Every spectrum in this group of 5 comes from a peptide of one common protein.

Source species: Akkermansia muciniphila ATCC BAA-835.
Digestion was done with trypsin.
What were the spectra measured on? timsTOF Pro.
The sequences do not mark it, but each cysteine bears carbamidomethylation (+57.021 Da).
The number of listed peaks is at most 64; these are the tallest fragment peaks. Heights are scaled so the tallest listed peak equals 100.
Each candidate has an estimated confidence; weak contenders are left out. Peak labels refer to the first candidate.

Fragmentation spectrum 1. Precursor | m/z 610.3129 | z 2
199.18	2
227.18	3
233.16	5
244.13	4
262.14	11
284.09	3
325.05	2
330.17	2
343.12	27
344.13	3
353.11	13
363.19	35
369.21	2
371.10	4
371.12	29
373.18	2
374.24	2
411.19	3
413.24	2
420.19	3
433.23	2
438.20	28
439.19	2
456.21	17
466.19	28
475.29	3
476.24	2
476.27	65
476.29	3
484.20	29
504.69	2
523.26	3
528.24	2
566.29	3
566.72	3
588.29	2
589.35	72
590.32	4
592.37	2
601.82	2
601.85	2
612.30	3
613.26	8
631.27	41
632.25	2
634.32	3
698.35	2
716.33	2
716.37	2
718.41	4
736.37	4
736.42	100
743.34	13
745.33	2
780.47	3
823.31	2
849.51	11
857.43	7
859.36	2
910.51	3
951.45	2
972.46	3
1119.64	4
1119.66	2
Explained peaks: y2 at 262.14, y3 at 363.19, y4 at 476.27, y5 at 589.35, y6 at 736.42, y7 at 849.51, b3 at 284.09, b4 at 371.12, b5 at 484.20, b6 at 631.27, b8 at 857.43, y6-H2O at 718.41, b4-H2O at 353.11, b5-H2O at 466.19, b6-H2O at 613.26, a5 at 456.21, internal-II at 227.18, internal-FIIT at 475.29
Rank 1: (pyro)-QGDSLFIITDK
Confidence: almost certain, 99%

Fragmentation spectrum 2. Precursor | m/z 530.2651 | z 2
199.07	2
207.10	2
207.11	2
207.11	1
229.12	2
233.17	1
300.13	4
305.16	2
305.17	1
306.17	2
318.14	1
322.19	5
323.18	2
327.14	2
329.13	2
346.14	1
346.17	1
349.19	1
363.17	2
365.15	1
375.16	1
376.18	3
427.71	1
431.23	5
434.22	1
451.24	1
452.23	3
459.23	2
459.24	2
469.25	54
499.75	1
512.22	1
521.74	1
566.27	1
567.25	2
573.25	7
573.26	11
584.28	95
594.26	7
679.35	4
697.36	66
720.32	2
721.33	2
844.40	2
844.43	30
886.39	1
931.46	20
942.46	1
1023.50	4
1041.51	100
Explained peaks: y2 at 322.19, y3 at 469.25, y4 at 584.28, y5 at 697.36, y5++ at 349.19, y6 at 844.43, y7 at 931.46, b3 at 363.17, y2-NH3 at 305.16, y3-H2O at 451.24, y3-NH3 at 452.23, y4-H2O at 566.27, y4-NH3 at 567.25, y5-H2O at 679.35, b2-NH3 at 199.07, b3-NH3 at 346.14, b4-NH3 at 459.23, b5-H2O at 573.26, b6-H2O at 720.32, internal-LD at 229.12, internal-FLD at 376.18
Rank 1: QSFLDFFR
Confidence: almost certain, 99%

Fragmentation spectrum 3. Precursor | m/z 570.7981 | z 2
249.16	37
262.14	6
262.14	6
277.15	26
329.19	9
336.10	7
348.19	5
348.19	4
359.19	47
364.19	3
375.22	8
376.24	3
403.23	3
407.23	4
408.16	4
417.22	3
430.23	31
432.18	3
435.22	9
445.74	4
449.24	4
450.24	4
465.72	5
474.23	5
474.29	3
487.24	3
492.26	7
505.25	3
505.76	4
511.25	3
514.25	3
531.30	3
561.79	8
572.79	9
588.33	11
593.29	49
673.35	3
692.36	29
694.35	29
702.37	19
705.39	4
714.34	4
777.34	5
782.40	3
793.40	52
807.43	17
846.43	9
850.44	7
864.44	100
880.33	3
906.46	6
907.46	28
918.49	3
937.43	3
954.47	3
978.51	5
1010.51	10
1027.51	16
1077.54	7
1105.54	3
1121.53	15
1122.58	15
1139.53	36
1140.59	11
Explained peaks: y2 at 262.14, y3 at 359.19, y4 at 430.23, y5 at 593.29, y6 at 692.36, y7 at 793.40, y8 at 864.44, y9 at 1027.51, y9++ at 514.25, b2 at 277.15, b3 at 348.19, b4 at 449.24, b7 at 782.40, y8-H2O at 846.43, y9-H2O++ at 505.25, a2 at 249.16, parent-H2O++ at 561.79, parent at 1140.59, internal-YATV at 435.22
Rank 1: LYATVYAPDK
Confidence: almost certain, 99%
Likely interfering peptide: GMM(ox)LTTYPGR/2 at m/z 571.77, with y3 at 329.19, b3 at 336.10, y4 at 492.26, y6 at 694.35, y7 at 807.43, y8 at 954.47

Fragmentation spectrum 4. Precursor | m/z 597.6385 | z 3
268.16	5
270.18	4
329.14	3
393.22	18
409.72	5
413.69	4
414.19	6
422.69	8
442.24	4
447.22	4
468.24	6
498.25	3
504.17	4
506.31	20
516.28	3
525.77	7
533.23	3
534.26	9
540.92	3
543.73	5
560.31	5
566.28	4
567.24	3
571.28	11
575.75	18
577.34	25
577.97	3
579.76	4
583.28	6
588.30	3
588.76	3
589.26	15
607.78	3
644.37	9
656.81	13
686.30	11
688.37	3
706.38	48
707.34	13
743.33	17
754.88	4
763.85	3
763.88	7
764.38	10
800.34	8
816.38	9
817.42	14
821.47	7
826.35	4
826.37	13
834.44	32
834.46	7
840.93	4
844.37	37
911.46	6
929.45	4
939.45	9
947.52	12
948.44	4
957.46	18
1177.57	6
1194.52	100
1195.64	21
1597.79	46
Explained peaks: y3 at 393.22, y4 at 506.31, y5 at 577.34, y6 at 706.38, y7 at 834.44, y8 at 947.52, b4 at 442.24, b5 at 571.28, b6 at 686.30, b7 at 743.33, b8 at 844.37, b8++ at 422.69, b9 at 957.46, b11++ at 607.78, y5-NH3 at 560.31, y6-H2O at 688.37, y7-NH3 at 817.42, y9-NH3++ at 516.28, b8-H2O at 826.37, b9-H2O at 939.45, b10-H2O++ at 534.26, a8 at 816.38, internal-QEA at 329.14
Rank 1: RVDAEDGTLQEAIAFR
Confidence: almost certain, 99%

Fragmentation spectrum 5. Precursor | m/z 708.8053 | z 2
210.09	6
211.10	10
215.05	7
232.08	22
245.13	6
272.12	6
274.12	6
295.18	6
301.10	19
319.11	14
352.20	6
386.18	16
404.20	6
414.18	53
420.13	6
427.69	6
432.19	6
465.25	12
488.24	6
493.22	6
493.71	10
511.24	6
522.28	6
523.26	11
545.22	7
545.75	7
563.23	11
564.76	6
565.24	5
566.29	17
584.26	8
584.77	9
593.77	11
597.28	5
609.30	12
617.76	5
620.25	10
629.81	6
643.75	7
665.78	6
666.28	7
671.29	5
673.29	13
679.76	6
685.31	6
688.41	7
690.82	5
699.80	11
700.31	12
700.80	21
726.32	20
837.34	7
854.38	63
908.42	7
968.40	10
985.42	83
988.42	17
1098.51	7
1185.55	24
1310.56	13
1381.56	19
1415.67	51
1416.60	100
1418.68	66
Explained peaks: y4 at 465.25, y5 at 566.29, y6 at 726.32, y7 at 854.38, y7++ at 427.69, y8 at 985.42, y8++ at 493.22, y9 at 1098.51, y10 at 1185.55, y11++ at 673.29, b2 at 232.08, b3 at 319.11, b4 at 432.19, b5 at 563.23, y7-NH3 at 837.34, y8-NH3 at 968.40, y10-H2O++ at 584.26, y10-NH3++ at 584.77, b3-H2O at 301.10, b4-H2O at 414.18, b5-H2O at 545.22, parent-H2O++ at 699.80, parent at 1416.60, internal-IM at 245.13, internal-MQC at 420.13, parent-H2O++ isotope at 700.31
Rank 1: ACSIMQCTNGFK
Confidence: almost certain, 99%

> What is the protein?
Alanine--tRNA ligase (alaS, B2UKT4).

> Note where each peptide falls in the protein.
QSFLDFFR (9-16), LYATVYAPDK (126-135), ACSIMQCTNGFK (248-259), RVDAEDGTLQEAIAFR (299-314), QGDSLFIITDK (506-516).

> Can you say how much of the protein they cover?
57 out of 942 residues (6%).